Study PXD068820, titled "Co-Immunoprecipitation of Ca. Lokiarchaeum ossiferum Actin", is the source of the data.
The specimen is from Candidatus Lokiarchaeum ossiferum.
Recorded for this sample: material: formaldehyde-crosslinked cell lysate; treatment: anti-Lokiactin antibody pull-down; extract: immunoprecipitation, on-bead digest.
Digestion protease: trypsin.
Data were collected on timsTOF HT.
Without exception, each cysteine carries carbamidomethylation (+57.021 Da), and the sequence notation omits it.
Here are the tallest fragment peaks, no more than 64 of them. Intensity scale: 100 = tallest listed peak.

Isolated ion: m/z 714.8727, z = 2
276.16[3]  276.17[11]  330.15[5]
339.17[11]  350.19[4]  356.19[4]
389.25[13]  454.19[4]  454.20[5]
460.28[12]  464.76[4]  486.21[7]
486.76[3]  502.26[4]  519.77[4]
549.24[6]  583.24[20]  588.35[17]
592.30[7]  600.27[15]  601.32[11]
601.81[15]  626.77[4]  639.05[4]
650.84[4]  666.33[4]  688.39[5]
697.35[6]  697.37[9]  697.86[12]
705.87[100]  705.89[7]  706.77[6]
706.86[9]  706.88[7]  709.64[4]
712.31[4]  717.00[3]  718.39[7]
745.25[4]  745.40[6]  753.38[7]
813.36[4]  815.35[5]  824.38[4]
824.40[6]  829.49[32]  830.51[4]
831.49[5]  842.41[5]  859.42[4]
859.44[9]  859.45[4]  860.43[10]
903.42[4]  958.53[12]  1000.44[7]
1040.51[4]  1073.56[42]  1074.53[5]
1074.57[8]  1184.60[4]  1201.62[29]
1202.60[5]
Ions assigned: 705.87 -> precursor-H2O++ | 1073.56 -> y9 | 829.49 -> y7 | 1201.62 -> y10 | 583.24 -> b5-NH3 | 588.35 -> y5 | 600.27 -> b5 | 389.25 -> y3 | 958.53 -> y8 | 460.28 -> y4 | 339.17 -> b3-NH3 | 276.17 -> y2 | 601.32 -> y10++ | 592.30 -> y10-H2O++ | 650.84 -> y11++ | 350.19 -> y6-NH3++ | 824.38 -> b7-NH3 | 356.19 -> b3 | 1184.60 -> y10-NH3 | 454.19 -> b4-NH3 | 1040.51 -> b9
Rank 1: QVQDEIQQAITR 99%
Calculated monoisotopic mass: 1427.7369 Da
Precursor mass error: -4.2 ppm
Intensity explained: 59%
Taxon: Candidatus Lokiarchaeum
Observed mass: 1427.731 Da
Stretches of unproven order: I6-Q7, T11-R12